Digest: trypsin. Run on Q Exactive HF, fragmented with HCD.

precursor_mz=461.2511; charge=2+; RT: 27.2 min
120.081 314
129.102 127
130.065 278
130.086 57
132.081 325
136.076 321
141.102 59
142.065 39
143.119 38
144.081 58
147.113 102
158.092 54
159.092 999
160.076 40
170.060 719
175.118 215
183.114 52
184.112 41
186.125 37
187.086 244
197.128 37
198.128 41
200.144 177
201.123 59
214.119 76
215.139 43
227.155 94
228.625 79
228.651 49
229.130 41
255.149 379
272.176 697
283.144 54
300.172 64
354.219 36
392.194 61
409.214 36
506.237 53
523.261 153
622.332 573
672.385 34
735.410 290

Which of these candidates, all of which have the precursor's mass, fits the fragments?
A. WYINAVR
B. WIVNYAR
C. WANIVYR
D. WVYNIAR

Answer: B
Matched b and y ions per candidate: 2 for A, 6 for B, 2 for C and 2 for D.

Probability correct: 0.99
Assigned peaks:
| m/z | ion |
|---|---|
| 136.076 | immonium Y |
| 158.092 | y1-NH3 |
| 159.092 | immonium W |
| 175.118 | y1 |
| 186.125 | VN-CO internal |
| 214.119 | VN internal |
| 229.130 | y2-NH3 |
| 272.176 | a2 |
| 300.172 | b2 |
| 392.194 | y3-NH3 |
| 409.214 | y3 |
| 506.237 | y4-NH3 |
| 523.261 | y4 |
| 622.332 | y5 |
| 735.410 | y6 |